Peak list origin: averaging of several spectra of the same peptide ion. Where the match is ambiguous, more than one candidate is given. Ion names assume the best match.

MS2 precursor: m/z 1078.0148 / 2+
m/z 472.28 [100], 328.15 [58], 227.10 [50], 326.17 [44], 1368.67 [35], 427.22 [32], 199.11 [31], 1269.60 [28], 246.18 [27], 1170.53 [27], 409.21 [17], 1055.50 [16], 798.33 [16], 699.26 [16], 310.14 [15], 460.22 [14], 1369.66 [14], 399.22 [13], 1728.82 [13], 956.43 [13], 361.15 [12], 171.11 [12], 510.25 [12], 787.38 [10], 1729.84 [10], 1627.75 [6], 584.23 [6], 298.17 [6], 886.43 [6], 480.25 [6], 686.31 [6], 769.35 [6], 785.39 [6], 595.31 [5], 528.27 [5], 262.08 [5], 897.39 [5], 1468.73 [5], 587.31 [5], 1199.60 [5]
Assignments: y2 (246.18); y4 (472.28); y5 (587.31); y8 (956.43); y9 (1055.50); y10 (1170.53); y11 (1269.60); y12 (1368.67); y14 (1627.75); y15 (1728.82); b2 (199.11); b3 (328.15); b4 (427.22); b5 (528.27); b7 (787.38); b8 (886.43); b11 (1199.60); b3-H2O (310.14); b4-H2O (409.21); b5-H2O (510.25); b7-H2O (769.35); a2 (171.11); a4 (399.22); internal-PE (227.10); internal-TC[Carbamidomethyl] (262.08); internal-PEV (326.17); internal-VTC[Carbamidomethyl] (361.15); internal-VTC[Carbamidomethyl]V (460.22); internal-PEVTC[Carbamidomethyl]V (686.31); y12 M+1 (1369.66); y15 M+1 (1729.84)
Ranking:
1) TPEVTC[Carbamidomethyl]VVVDVSH[Oxidation]EDPEVK 99%
Formula: C91H147N23O35S | Matched intensity: 90% | Stretches of unproven order: T1-P2, C6-V7, S12-E14, P16-E17, V18-K19

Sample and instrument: Fragmentation = HCD.